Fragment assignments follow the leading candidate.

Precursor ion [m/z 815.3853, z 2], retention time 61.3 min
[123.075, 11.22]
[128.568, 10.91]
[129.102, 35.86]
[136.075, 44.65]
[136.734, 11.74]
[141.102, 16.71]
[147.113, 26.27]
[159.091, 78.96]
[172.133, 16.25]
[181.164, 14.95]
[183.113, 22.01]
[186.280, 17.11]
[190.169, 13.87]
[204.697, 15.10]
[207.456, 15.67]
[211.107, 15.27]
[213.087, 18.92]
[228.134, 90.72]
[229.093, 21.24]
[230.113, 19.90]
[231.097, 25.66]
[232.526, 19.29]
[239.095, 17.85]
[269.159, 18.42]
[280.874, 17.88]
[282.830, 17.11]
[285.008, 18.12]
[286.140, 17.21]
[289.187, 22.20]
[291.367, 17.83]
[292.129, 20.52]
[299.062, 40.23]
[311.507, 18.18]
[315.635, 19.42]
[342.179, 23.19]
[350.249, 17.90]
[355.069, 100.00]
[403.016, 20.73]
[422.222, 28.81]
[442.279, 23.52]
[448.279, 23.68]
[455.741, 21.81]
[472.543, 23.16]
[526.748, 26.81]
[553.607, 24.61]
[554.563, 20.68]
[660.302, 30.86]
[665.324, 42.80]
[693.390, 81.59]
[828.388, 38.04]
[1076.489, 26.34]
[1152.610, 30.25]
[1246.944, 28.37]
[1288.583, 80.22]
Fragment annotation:
y(1)-H2O: 129.102
Y immonium: 136.075
y(1): 147.113
W immonium: 159.091
b(2)-NH3: 211.107
b(2): 228.134
b(3): 342.179
y(4): 422.222
y(6): 665.324
y(7): 828.388
y(11): 1288.583
Proposed peptide: INNPDFTYGWSTSK - very strong, 99%
Formula: C74H104N18O24; Precursor mass error: +5.5 ppm; Explained intensity: 33%; Cleavages seen: 6 of 13; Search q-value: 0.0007; Observed mass: 1628.756 Da; Residues the ladder does not order: I1-N2, P4-T7, G9-W10, S11-S13

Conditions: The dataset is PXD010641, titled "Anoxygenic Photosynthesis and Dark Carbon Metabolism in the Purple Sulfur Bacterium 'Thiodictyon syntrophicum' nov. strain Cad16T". The sample was obtained from Candidatus Thiodictyon syntrophicum str. Cad16. Conditions of this sample: strain: Cad16T; genome: GCA_002813775.1; material: cells from in situ dialysis bag culture; medium: autotrophic Pfennig's medium II; setting: Lake Cadagno chemocline, in situ. Proteolysis was carried out with trypsin. The spectra come from Q Exactive, and fragmentation was by HCD.